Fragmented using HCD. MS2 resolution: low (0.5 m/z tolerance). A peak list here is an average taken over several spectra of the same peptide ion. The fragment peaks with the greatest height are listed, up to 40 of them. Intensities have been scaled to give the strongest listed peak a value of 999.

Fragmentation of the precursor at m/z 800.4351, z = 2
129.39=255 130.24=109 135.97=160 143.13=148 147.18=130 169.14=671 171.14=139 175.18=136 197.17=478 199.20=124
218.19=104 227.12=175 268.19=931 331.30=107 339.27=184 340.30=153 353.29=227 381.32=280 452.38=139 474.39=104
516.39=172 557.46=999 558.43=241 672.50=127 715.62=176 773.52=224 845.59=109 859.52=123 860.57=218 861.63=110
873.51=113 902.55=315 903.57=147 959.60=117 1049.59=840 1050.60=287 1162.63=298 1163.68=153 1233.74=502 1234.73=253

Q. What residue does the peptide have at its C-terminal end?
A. Lysine, symbol K.

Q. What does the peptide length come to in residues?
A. 15 residues.

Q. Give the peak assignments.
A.
ion	m/z
y1	147.18
y2	218.19
y3	331.30
y5	557.46
y6	672.50
y7	773.52
y8	902.55
y9	1049.59
y10	1162.63
y11	1233.74
y13^2+	715.62
b2	171.14
b3	268.19
y9-H2O^2+	516.39
a2	143.13
a4	339.27
y5 M+1	558.43
y8 M+1	903.57
y9 M+1	1050.60
y10 M+1	1163.68
y11 M+1	1234.73

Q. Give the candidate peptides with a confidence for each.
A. AVPVAIFETDPEIAK, very strong

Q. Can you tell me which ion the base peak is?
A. Ion: y5. m/z: 557.46. Corresponds to the last 5 residues (PEIAK), charge 1+.

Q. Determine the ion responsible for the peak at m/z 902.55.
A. m/z 902.55 corresponds to y8, i.e. the last 8 residues (ETDPEIAK), charge 1+.